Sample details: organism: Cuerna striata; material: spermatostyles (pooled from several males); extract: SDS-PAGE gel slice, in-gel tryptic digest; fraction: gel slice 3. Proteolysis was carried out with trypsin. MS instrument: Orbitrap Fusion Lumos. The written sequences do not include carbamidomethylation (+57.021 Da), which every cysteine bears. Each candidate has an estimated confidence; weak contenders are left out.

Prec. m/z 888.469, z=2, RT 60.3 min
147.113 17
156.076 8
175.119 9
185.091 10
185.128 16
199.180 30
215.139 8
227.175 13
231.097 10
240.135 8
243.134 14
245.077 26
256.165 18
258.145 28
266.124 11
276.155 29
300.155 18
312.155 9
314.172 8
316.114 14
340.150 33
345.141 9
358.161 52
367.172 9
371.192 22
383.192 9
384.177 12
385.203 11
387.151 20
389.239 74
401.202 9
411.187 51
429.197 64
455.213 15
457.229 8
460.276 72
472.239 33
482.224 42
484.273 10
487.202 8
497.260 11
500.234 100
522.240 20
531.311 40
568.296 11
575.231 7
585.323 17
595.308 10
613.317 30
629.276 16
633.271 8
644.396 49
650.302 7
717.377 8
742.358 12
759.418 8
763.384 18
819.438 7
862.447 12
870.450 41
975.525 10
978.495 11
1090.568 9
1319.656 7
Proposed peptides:
- IITETQDIVLQHQTH - highly likely
Mods: none | Chemical formula: C77H126N22O26 | Matched intensity: 11% | Bonds covered: 9 of 14 | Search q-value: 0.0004 | Observed mass: 1774.923 Da | Peptide ends: one end was not made by the enzyme | Residues the ladder does not order: T3-E4, T5-Q6, H12-T14
Fragment annotation: 156.08 is y1; 199.18 is a2; 227.18 is b2; 367.17 is y3-H2O; 522.24 is y4; 633.27 is y5-NH3; 650.30 is y5; 763.38 is y6; 862.45 is y7; 975.53 is y8; 1090.57 is y9; 1319.66 is y11